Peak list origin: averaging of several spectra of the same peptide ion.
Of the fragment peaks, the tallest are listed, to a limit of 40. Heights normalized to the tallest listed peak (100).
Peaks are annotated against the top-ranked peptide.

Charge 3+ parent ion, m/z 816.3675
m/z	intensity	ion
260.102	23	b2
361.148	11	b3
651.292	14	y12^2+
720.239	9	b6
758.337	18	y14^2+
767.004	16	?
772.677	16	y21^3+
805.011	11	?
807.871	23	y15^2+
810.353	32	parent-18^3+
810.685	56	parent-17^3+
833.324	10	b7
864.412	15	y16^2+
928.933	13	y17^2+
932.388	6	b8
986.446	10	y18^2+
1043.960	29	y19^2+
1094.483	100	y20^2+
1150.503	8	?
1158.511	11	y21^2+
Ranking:
1. MQTDDEIVVDGSHSNEDSVIEK	90%
Theoretical neutral mass: 2446.0806 Da
Backbone bonds with an ion: 9 of 21

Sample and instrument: The sample is from Zea mays. Method used for fragmentation: CID.